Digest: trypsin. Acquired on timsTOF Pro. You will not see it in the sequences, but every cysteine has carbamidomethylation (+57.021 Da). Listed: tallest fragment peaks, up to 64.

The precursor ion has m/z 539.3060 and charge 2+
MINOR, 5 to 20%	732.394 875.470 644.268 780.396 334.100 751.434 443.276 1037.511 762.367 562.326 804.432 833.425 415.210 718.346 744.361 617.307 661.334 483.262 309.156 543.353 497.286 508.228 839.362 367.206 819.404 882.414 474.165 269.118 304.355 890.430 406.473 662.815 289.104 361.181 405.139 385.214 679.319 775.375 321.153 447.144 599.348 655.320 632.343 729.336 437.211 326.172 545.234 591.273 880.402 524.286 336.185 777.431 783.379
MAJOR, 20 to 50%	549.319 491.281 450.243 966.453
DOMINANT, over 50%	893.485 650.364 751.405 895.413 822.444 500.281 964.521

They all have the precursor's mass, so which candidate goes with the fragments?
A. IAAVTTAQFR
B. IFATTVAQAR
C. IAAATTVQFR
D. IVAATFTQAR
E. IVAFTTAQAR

C fits best.

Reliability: 99%
Peaks accounted for:
* 893.49 = y8+
* 650.36 = y5+
* 751.41 = y6+
* 822.44 = y7+
* 964.52 = y9+
* 549.32 = y4+
* 450.24 = y3+
* 875.47 = y8-H2O+
* 804.43 = y7-H2O+
* 367.21 = y6-H2O++
* 632.34 = y5-H2O+